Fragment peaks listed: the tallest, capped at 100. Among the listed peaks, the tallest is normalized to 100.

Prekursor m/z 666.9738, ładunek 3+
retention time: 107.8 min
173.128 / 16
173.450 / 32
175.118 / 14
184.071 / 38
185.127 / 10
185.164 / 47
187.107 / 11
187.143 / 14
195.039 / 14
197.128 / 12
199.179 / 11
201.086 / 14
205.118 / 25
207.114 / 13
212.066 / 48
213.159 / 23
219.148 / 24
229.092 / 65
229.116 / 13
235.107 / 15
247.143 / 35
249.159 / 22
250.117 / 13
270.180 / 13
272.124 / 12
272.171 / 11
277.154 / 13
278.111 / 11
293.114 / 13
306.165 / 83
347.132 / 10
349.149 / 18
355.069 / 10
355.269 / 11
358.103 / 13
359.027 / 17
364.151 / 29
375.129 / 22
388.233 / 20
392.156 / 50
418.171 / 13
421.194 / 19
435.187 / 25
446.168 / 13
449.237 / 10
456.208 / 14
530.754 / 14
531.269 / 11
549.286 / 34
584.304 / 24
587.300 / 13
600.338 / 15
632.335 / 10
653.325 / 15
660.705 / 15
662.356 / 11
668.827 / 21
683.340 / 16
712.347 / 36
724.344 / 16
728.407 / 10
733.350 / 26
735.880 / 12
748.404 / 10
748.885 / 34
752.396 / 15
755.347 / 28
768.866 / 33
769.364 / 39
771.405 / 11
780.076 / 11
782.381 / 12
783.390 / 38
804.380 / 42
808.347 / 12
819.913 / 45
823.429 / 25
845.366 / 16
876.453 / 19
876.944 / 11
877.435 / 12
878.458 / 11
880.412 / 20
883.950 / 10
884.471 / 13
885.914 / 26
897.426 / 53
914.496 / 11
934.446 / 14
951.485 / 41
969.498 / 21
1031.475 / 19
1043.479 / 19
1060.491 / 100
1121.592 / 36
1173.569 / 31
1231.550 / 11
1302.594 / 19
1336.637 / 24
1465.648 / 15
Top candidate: no peptide assigned

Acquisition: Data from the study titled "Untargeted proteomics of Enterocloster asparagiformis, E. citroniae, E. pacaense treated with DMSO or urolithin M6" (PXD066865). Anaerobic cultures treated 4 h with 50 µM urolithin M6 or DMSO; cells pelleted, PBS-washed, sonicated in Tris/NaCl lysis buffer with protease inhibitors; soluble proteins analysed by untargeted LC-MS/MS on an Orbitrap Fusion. Conditions of this sample: material: cell lysate; treatment: vehicle (DMSO); time: 4 h. Digestion enzyme: trypsin. MS/MS acquired on Orbitrap Fusion.